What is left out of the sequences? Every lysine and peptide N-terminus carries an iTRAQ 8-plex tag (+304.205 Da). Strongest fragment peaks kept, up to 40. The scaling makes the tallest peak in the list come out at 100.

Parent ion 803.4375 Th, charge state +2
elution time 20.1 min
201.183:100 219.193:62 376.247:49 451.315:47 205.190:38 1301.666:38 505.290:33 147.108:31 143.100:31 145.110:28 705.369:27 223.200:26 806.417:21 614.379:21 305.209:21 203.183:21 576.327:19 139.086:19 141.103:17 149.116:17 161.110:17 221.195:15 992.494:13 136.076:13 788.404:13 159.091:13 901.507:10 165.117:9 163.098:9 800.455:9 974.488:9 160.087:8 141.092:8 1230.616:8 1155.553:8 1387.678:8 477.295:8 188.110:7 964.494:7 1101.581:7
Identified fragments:
m/z 451.315: y1
m/z 614.379: y2
m/z 800.455: y3
m/z 901.507: y4
m/z 1101.581: y6
m/z 1230.616: y7
m/z 376.247: b1
m/z 505.290: b2
m/z 576.327: b3
m/z 705.369: b4
m/z 806.417: b5
m/z 992.494: b6
m/z 1155.553: b7
m/z 788.404: b5-18
m/z 974.488: b6-18
m/z 477.295: a2
m/z 964.494: a6
m/z 136.076: Y immonium
m/z 159.091: W immonium
m/z 305.209: tag ion
Putative peptide: AEAETWYK (99%)
PTMs: only the fixed ones
Molecular formula: C60[13C]14H112N16[15N]2O21
Error: -3.4 ppm
Intensity explained: 41%
Cleavages seen: 7 of 7
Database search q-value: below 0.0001
Residues the ladder does not order: none

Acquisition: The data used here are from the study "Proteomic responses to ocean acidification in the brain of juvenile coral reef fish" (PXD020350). organism=Acanthochromis polyacanthus. Experimental condition: material: whole brain; time: juvenile, 5 weeks old; extract: protein, tryptic peptides, SCX fractionated; mixed channels: control and elevated CO2 (short-term, long-term, inter-generational) for sensitive and tolerant parental phenotypes. Peptides were produced with trypsin as the protease. These spectra were measured on Q Exactive HF.